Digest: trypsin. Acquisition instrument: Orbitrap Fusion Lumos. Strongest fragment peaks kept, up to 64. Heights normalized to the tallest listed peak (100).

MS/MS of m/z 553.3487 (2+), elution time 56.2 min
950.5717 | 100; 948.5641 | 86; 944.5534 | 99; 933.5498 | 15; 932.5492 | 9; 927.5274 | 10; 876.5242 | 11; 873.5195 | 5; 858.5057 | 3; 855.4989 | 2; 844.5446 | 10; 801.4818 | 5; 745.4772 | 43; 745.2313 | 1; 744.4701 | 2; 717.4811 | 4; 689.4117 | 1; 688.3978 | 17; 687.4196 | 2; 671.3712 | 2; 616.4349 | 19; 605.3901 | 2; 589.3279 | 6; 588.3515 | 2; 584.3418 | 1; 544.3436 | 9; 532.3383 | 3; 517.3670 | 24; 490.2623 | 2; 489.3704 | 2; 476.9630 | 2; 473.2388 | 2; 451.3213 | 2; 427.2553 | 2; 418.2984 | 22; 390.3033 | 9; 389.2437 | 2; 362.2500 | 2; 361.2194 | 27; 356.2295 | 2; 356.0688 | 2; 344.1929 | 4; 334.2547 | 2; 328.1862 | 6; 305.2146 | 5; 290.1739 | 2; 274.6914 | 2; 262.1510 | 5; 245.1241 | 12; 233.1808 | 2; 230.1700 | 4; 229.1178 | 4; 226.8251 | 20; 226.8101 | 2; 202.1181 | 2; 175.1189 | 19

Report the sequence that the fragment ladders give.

The precursor sits at m/z 553.3487 with charge 2+, so the neutral mass is 1104.683 Da.

We read the y series from the C-terminus, starting from water plus a proton (19.018):
y1 175.1189: +156.1011 = R
y2 262.1510: +87.0321 = S
y3 361.2194: +99.0684 = V
y4 490.2623: +129.0429 = E
y5 589.3279: +99.0656 = V
y6 688.3978: +99.0699 = V
End of the y ladder to MH+: 417.29 = L/I with the terminal +304.21

Starting from a proton (1.007), the b series reads from the N-terminus:
b1 418.2984: +417.2911 = L/I with the terminal +304.21
b2 517.3670: +99.0686 = V
b3 616.4349: +99.0679 = V
b4 745.4772: +129.0423 = E
b5 844.5446: +99.0674 = V
Beyond the last b ion, up to the whole peptide (MH+, less water): 243.13 = a gap that may be R + S (this step gives no order)

The peptide in the match is [TMTpro]-IVVEVSR, at 1104.683 Da by calculation. The masses do not tell L from I, so that choice is not read from the ladders.

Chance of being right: 0.99
Assigned peaks:
y1 175.1189
y2-17 245.1241
y2 262.1510
intact tag 305.2146
int VVE 328.1862
y3-17 344.1929
y3 361.2194
a1 390.3033
b1 418.2984
int VVEV 427.2553
y4-17 473.2388
a2 489.3704
y4 490.2623
b2 517.3670
p-18^2 544.3436
y5 589.3279
b3 616.4349
y6-17 671.3712
y6 688.3978
a4 717.4811
b4 745.4772
b5 844.5446